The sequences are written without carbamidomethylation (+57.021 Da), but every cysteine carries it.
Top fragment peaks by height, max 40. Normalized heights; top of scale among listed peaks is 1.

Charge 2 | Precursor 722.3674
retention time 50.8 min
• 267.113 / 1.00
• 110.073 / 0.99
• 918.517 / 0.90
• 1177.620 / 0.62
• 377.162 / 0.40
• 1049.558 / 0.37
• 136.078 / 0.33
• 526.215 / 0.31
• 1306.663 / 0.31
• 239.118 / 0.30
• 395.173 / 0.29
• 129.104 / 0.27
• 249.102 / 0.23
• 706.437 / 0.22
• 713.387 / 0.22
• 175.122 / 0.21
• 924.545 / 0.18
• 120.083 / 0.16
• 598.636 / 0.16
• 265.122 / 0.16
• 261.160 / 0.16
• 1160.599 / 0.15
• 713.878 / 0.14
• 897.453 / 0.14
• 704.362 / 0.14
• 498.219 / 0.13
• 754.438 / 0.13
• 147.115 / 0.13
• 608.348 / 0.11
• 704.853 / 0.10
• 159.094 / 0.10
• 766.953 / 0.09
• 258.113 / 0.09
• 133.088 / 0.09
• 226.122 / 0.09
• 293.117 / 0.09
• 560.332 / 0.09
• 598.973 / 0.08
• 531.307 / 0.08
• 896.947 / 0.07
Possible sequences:
1) HEQMPDVLAFTR (0.99)
Modified residues: none
Molecular formula: C63H98N18O19S
Calculated monoisotopic mass: 1442.6976 Da
Error: +15.7 ppm
Cleavages seen: 6 of 11
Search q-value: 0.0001
Precursor neutral mass: 1442.720 Da
Residues whose order the peaks leave open: P5-D6, V7-T11
Annotation:
ion	m/z
immonium H	110.073
immonium F	120.083
y1	175.122
a2	239.118
b2-H2O	249.102
internal EQ	258.113
b2	267.113
b3-H2O	377.162
b3	395.173
a4	498.219
b4	526.215
y6	706.437
y8	918.517
y9	1049.558
y10-NH3	1160.599
y10	1177.620
y11	1306.663

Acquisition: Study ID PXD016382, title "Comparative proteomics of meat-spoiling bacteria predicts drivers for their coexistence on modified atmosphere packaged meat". The sample: material: bacterial cells; medium: meat simulation medium; time: exponential growth phase. The protease used was trypsin. Instrument: Q Exactive HF-X, HCD.